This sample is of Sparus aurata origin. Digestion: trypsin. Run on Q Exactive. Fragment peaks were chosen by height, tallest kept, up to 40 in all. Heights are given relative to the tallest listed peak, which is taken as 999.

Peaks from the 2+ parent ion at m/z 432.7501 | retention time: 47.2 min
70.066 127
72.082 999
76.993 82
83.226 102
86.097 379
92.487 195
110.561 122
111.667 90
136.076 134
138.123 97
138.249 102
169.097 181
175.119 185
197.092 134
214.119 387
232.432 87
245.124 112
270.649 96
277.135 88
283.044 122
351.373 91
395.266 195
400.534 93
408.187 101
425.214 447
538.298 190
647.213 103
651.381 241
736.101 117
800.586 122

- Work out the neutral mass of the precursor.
  (m/z − 1.00728) × 2 = 863.486 Da.

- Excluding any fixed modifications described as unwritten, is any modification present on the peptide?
  No, none.

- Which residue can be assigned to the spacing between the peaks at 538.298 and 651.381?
  The residue mass of leucine or isoleucine (L/I) is 113.084, which matches the gap of 113.083.

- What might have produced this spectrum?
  {"VNLIYSR": 0.99}

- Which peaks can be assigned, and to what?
  72.082: immonium V; 425.214: y3; 214.119: b2; 86.097: immonium L/I; 651.381: y5; 538.298: y4; 175.119: y1; 136.076: immonium Y; 197.092: b2-17; 245.124: y2-17; 408.187: y3-17

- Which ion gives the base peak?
  m/z 72.082 = immonium V; the immonium ion of valine.

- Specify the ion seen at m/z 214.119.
  The ion at m/z 214.119 is b2, corresponding to the first 2 residues (VN), charge 1+.